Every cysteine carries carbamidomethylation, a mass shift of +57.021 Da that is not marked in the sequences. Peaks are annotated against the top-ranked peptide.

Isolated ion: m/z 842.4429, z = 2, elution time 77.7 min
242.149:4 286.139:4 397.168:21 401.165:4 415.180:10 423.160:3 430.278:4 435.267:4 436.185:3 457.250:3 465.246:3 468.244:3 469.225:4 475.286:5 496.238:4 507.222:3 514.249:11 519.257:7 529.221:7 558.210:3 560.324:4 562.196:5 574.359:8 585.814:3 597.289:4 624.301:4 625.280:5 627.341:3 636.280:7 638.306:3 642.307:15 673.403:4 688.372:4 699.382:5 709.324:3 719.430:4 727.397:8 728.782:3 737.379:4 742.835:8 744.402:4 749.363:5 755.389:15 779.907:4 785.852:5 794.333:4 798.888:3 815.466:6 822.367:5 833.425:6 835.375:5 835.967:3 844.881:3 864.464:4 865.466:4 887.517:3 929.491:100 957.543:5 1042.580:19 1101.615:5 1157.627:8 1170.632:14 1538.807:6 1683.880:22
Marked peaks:
475.286	y5+
574.359	y6+ +V
929.491	y9+ +PEE
465.246	y9++
1042.580	y10+ +L
1170.632	y11+ +Q
585.814	y11++
415.180	b4+
514.249	b5+ +V
642.307	b6+ +Q
755.389	b7+ +L
397.168	b4-H2O+
496.238	b5-H2O+
624.301	b6-H2O+
625.280	b6-NH3+
737.379	b7-H2O+
727.397	a7+
833.425	parent-H2O++
1683.880	parent+
242.149	int QL
286.139	int GLD
468.244	int QLPE
469.225	int LPEE
Best candidate: EGLDVQLPEEVASAVK (90%)
Elemental formula: C73H122N18O27 | Mass error: -0.9 ppm | Cleavages seen: 6 of 15 | Observed mass: 1682.871 Da

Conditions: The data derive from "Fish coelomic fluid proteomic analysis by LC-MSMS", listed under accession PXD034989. The sample was digested using trypsin. Mass spectrometer: timsTOF Pro.